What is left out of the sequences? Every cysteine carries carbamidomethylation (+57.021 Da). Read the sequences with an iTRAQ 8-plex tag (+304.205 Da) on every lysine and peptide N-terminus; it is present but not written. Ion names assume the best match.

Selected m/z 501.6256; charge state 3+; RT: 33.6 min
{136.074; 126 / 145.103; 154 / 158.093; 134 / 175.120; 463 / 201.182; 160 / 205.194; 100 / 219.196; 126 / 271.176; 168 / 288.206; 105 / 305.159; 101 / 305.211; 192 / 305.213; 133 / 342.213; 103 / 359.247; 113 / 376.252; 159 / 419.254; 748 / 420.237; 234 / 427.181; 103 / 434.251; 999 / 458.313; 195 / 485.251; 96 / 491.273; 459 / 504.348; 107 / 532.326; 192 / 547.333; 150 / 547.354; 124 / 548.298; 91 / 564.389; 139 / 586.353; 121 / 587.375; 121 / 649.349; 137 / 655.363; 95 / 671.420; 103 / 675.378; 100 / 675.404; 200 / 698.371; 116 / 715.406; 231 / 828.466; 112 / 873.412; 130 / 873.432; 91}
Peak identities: y1 +R 175.12, y2 +L 288.21, y3 +A 359.25, y4 +V 458.31, y6 +QE 715.41, b1 +E 434.25, b2 +L 547.33, b3 +Q 675.40, y1-NH3 158.09, y2-NH3 271.18, y3-NH3 342.21, y6-NH3 698.37, whole tag 305.21
First choice: ELQLQEVALR (firm, 99%)
Molecular formula: C59[13C]7H115N18[15N]O20 | Mass error: -14.7 ppm | Intensity explained: 41% | Backbone bonds with an ion: 8 of 9 | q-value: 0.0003 | Protein: DDB1 and CUL4 associated factor 1 (DCAF1, A0ABI8APH1) | Species: Felis catus | Measured neutral mass: 1501.855 Da | Stretches of unproven order: Q5-E6

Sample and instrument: Origin (species): Felis catus. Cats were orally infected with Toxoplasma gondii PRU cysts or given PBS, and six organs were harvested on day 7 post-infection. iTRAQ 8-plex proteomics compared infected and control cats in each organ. Conditions of this sample: time: 7 days post-infection. enzyme=trypsin. Spectra were acquired on TripleTOF 5600.